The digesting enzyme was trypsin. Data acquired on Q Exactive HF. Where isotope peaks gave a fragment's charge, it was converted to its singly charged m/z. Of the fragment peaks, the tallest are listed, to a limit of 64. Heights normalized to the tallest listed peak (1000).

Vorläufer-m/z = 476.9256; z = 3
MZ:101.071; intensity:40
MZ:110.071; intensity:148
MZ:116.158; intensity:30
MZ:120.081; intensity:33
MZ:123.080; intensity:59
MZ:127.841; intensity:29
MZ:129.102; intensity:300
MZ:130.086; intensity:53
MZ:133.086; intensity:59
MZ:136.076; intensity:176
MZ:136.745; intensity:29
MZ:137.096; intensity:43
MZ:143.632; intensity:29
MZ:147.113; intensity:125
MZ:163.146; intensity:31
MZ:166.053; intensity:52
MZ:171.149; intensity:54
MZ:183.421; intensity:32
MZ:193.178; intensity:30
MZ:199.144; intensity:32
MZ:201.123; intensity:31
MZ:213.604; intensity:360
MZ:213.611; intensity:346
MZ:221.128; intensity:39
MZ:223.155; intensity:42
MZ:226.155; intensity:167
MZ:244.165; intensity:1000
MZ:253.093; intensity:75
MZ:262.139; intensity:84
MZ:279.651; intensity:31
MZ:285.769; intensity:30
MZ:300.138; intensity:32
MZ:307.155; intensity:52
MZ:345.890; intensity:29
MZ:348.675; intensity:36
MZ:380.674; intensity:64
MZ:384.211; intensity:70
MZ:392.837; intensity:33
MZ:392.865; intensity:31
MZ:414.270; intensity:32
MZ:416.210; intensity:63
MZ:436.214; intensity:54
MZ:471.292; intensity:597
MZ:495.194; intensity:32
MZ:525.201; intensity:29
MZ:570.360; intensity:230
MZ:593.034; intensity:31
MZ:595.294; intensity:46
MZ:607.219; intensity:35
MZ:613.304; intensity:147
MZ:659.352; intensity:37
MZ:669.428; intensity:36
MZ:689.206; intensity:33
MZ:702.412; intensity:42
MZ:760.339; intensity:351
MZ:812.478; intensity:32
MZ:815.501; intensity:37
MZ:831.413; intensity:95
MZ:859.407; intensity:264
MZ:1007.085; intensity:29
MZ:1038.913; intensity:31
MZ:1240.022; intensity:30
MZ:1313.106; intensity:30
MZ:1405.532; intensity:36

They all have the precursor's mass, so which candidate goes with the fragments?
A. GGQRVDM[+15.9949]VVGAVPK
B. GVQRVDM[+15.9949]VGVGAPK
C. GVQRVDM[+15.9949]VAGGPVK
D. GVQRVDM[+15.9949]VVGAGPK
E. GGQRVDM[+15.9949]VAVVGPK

Final answer: A, GGQRVDM[+15.9949]VVGAVPK. Matched fragment ions of the b and y series: 11 for A, 4 for B, 2 for C, 3 for D and 9 for E.

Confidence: 99%
Identified fragments: 244.165 is y2 | 471.292 is y5 | 760.339 is b7 | 129.102 is y1-H2O | 859.407 is b8 | 570.360 is y6 | 226.155 is y2-H2O | 613.304 is b6 | 147.113 is y1 | 831.413 is a8 | 380.674 is b7++ | 171.149 is internal-VV-CO | 130.086 is y1-NH3 | 307.155 is b6++ | 595.294 is b6-H2O | 101.071 is imm Q | 669.428 is y7 | 414.270 is y4 | 199.144 is internal-VV